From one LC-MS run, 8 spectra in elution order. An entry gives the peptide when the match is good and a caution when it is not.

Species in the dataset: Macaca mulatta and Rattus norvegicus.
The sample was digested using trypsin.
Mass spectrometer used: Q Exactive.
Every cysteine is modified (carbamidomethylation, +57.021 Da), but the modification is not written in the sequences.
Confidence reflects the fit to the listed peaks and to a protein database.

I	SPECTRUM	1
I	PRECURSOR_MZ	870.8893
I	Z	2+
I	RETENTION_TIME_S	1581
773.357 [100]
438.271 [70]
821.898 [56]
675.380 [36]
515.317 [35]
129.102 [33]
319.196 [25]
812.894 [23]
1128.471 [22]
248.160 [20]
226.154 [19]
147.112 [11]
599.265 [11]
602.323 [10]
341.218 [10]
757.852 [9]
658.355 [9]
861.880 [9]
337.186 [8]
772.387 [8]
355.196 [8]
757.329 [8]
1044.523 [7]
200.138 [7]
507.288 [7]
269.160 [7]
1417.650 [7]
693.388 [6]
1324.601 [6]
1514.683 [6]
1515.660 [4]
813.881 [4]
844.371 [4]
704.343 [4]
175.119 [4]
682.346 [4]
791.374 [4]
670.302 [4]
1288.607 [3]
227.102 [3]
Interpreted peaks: y1 147.112 | y2 248.160 | y3 319.196 | y5 515.317 | b2 226.154 | b3 355.196 | b5 599.265 | b6 670.302 | b7 757.329 | b8 844.371 | y1-H2O 129.102 | y11-H3PO4 1044.523 | y13-H3PO4 1288.607 | y14-H3PO4 1417.650 | y15-H3PO4 1514.683 | y15-H3PO4++ 757.852 | b3-H2O 337.186 | b11-H3PO4 1128.471 | b13-H3PO4 1324.601 | precursor-H3PO4++ 821.898 | precursor-H2O++ 861.880 | int PE 227.102
Putative peptide: KPEEDASSSQS(+79.97)PVATK (likely); alternatively KPEEDASSS(+79.97)QSPVATK (long shot)

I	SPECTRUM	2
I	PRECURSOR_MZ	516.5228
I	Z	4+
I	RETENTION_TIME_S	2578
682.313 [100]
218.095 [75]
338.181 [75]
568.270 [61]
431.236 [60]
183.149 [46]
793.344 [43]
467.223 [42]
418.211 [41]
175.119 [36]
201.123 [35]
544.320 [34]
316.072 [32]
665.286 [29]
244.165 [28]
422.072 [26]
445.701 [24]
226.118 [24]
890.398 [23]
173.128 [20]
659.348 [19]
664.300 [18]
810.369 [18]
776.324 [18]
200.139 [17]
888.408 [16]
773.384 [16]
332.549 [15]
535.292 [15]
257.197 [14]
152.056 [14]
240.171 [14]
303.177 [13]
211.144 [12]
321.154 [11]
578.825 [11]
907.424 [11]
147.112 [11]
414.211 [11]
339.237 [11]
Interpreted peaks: y1 175.119 | y2 338.181 | y3 467.223 | y4 568.270 | y5 682.313 | y6 810.369 | y7 907.424 | b2 257.197 | b10++ 578.825 | y2-NH3 321.154 | y5-H2O 664.300 | y5-NH3 665.286 | y6-NH3 793.344 | y7-NH3 890.398 | y7-NH3++ 445.701 | b2-NH3 240.171 | int PI-CO 183.149 | int PI 211.144 | int PQ 226.118 | int KPI 339.237
Putative peptide: KKPTS(+79.97)PVKPIPQNTEYR (very likely); alternatively KKPT(+79.97)SPVKPIPQNTEYR (long shot)
Molecular formula: C89H148N25O29P | Calculated mass: 2062.0612 Da | Precursor error: +0.4 ppm | Intensity explained: 55%

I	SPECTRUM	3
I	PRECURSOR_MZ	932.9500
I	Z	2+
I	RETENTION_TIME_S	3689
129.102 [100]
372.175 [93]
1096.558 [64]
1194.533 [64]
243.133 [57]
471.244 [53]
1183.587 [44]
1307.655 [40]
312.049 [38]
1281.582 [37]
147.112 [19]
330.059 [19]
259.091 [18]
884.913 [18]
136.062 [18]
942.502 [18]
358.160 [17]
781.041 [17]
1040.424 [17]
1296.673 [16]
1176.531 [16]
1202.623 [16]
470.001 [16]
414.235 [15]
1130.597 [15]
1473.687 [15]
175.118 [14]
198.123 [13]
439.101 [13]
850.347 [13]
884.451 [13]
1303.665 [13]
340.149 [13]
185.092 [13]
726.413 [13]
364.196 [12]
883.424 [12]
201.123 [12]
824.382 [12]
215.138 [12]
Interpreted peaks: y1 147.112 | y7 824.382 | y11 1194.533 | b2 243.133 | b3 372.175 | b4 471.244 | y1-H2O 129.102 | y4-H3PO4 414.235 | y7-H3PO4 726.413 | y11-H3PO4 1096.558 | y11-H2O 1176.531 | y12-H3PO4 1183.587 | y13-H3PO4 1296.673 | a2 215.138 | int SP 185.092 | int LS 201.123 | int EE 259.091 | int EEV-H2O 340.149 | int EEV 358.160
Putative peptide: IEEVLSPEGSPSKS(+79.97)PTK (likely); alternatively IEEVLSPEGSPSKSPT(+79.97)K (long shot)

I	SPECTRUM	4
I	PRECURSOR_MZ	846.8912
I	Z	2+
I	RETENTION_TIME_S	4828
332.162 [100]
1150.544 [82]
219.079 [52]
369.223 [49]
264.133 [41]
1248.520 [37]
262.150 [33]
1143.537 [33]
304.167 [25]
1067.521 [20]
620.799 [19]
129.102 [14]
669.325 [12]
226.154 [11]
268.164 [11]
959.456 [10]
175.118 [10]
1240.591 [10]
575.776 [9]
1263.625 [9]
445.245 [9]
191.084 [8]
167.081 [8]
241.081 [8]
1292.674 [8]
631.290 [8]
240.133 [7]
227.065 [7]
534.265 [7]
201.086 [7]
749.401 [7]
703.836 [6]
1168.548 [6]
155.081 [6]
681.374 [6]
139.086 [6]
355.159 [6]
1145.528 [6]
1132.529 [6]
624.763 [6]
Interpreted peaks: y1 175.118 | y3 369.223 | y11 1248.520 | y11++ 624.763 | b2 219.079 | b3 332.162 | b4 445.245 | y11-H3PO4 1150.544 | y11-H3PO4++ 575.776 | y12-H3PO4 1263.625 | b2-CH4SO 155.081 | b3-CH4SO 268.164 | a2 191.084 | a3 304.167 | int PQE 355.159
Putative peptide: M(+15.99)ALLPQEDATAS(+79.97)PPR (likely); alternatively M(+15.99)ALLPQEDAT(+79.97)ASPPR (long shot)

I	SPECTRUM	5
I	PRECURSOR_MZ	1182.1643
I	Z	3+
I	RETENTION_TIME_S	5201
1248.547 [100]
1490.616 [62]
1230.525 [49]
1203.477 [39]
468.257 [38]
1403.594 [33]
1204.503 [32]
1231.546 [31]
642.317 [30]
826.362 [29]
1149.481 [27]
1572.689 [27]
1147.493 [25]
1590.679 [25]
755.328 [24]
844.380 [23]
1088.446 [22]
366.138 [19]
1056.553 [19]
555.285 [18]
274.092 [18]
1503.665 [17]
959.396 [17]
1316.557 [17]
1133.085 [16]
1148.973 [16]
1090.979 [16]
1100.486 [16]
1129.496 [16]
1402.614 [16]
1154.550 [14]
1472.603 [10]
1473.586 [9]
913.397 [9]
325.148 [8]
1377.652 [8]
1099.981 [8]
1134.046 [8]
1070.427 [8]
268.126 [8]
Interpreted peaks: y4 468.257 | y5 555.285 | y6 642.317 | y8 844.380 | y9 959.396 | y10 1088.446 | y11 1203.477 | y12 1316.557 | y13 1403.594 | y14 1490.616 | y22++ 1148.973 | b8 755.328 | b9 826.362 | b10 913.397 | b12 1147.493 | b13 1248.547 | b15 1402.614 | b16 1503.665 | y10-H2O 1070.427 | y14-H2O 1472.603 | y14-NH3 1473.586 | y22-H3PO4++ 1099.981 | b12-H2O 1129.496 | b13-H2O 1230.525 | b17-H3PO4 1572.689 | y22-H3PO4++ 13C 1100.486 | y22++ 13C 1149.481
Putative peptide: GEGSSSLHASSFTPGTS(+79.97)PTSVSSLDEDSDSSPSHK (likely); alternatively GEGSSSLHASSFTPGTSPT(+79.97)SVSSLDEDSDSSPSHK (long shot); alternatively GEGSSSLHASSFTPGTSPTS(+79.97)VSSLDEDSDSSPSHK (long shot)

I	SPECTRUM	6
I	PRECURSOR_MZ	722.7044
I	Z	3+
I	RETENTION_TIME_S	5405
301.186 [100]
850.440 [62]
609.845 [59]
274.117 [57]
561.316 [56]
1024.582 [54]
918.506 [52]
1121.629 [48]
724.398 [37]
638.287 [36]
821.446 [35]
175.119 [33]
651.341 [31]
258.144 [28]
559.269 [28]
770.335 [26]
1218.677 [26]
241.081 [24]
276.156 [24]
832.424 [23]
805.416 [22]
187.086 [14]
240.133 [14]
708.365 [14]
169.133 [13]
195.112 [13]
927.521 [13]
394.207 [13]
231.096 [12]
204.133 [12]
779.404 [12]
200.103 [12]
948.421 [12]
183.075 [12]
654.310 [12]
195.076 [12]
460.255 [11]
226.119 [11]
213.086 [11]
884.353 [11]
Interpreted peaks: y2 204.133 | y3 301.186 | y10 927.521 | y11 1024.582 | y12 1121.629 | y12++ 561.316 | y13 1218.677 | y13++ 609.845 | b2 200.103 | b9 948.421 | b2-NH3 183.075 | b7-H3PO4 651.341 | b8-H3PO4 779.404 | b9-H3PO4 850.440 | int PP 195.112 | int QAPP 394.207
Putative peptide: AQSVS(+79.97)PVQAPPPGGSAQLLPGK (likely); alternatively AQS(+79.97)VSPVQAPPPGGSAQLLPGK (long shot)

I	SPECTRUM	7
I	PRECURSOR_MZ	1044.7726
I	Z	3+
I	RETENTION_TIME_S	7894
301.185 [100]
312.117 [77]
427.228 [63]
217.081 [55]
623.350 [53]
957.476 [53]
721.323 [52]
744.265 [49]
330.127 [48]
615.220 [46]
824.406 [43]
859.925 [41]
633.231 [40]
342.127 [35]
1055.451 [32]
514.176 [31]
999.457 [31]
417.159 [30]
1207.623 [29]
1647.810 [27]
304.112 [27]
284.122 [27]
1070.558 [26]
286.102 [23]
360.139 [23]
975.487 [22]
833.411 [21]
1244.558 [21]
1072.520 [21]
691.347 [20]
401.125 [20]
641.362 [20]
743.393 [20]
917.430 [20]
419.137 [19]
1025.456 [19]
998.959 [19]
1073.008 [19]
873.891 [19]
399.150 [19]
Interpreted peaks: y3 301.185 | y7 721.323 | y11 1055.451 | b3 330.127 | b4 417.159 | b6 633.231 | y5-H3PO4 427.228 | y7-H3PO4 623.350 | y11-H3PO4 957.476 | y12-H3PO4 1070.558 | y13-H3PO4 1207.623 | y17-H3PO4 1647.810 | y17-H3PO4++ 824.406 | y18-H3PO4++ 859.925 | y19-H3PO4++ 917.430 | y20-H3PO4++ 998.959 | b3-H2O 312.117 | b4-H2O 399.150 | b5-H2O 514.176 | b6-H2O 615.220 | b7-H2O 744.265 | int SE 217.081 | int DAP 284.122 | int SES-H2O 286.102 | int SES 304.112 | int PED 342.127 | int TEE 360.139 | int SESD 419.137 | y20-H3PO4++ 13C 999.457
Putative peptide: (+42.01)-ASESDTEEFYDAPEDVHLGGGYPVGS(+79.97)PGK (near certain)
Molecular formula: C133H191N32O54P | Calculated mass: 3131.2921 Da | Precursor error: +1.2 ppm | Intensity explained: 84% | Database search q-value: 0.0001

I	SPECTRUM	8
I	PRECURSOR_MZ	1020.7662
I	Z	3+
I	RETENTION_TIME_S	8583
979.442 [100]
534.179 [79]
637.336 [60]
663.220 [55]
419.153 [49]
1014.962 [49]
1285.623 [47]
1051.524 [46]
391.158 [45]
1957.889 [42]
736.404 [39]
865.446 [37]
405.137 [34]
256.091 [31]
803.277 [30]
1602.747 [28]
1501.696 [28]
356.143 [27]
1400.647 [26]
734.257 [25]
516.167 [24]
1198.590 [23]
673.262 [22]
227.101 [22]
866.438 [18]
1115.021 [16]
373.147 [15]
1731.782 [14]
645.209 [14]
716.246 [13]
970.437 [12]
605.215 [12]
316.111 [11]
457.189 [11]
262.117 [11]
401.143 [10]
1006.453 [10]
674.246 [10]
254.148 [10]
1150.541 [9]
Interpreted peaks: y5 637.336 | y6 736.404 | y7 865.446 | y8 1051.524 | y9 1198.590 | y10 1285.623 | y11 1400.647 | y12 1501.696 | y13 1602.747 | y14 1731.782 | y16 1957.889 | y16++ 979.442 | y17++ 1014.962 | y19++ 1115.021 | y20++ 1150.541 | y16-H2O++ 970.437 | y17-NH3++ 1006.453 | b3-H3PO4 256.091 | b4-H3PO4 419.153 | b5-H3PO4 534.179 | b6-H3PO4 663.220 | b7-H3PO4 734.257 | int PE 227.101 | int DEA 316.111 | int PEE 356.143 | int PEET 457.189 | int PEETTD 673.262
Putative peptide: (+42.01)-SGS(+79.97)YDEASLAPEETTDSFWEVGNYKR (likely); alternatively (+42.01)-S(+79.97)GSYDEASLAPEETTDSFWEVGNYKR (long shot)